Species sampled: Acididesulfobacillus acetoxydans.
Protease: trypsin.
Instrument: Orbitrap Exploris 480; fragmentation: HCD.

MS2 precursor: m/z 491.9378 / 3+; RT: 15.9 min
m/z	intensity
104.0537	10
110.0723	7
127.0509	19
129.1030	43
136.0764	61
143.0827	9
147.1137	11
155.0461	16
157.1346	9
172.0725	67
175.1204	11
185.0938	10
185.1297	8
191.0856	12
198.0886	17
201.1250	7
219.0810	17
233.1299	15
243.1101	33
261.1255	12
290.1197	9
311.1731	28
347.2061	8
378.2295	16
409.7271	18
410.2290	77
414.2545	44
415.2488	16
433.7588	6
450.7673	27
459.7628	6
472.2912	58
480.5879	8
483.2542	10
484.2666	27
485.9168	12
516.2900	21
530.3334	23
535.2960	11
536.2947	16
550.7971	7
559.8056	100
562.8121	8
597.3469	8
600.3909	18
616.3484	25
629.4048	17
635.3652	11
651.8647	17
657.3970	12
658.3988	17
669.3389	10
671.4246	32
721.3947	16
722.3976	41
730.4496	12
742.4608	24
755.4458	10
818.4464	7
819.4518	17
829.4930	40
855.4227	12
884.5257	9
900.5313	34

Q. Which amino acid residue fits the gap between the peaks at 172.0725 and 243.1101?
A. The separation is 71.0376, consistent with alanine (A) at residue mass 71.0371.

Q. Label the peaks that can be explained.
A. immonium M at 104.05 | AA internal at 143.08 | b(2)-NH3 at 155.05 | AL-CO internal at 157.13 | b(2) at 172.07 | y(1) at 175.12 | AL internal at 185.13 | SM-CO internal at 191.09 | LS internal at 201.13 | SM internal at 219.08 | b(3) at 243.11 | SMA internal at 290.12 | y(8) 2+ at 415.25 | y(9) 2+ at 450.77 | y(4) at 472.29 | y(10) 2+ at 516.29 | y(11)-H2O 2+ at 550.80 | y(11) 2+ at 559.81 | y(5) at 600.39 | y(12) 2+ at 616.35 | y(13) 2+ at 651.86 | y(6) at 671.42 | y(7) at 742.46 | y(8) at 829.49 | y(9) at 900.53

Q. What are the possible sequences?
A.
1. GNALSMASAAKPISR, high, 99%
Likely co-fragmented peptide: VGPTVAAAVAK/2 at m/z 492.30, with y(1) at 147.11 | y(6) at 530.33 | y(7) at 629.40 | y(8) at 730.45 | y(10) at 884.53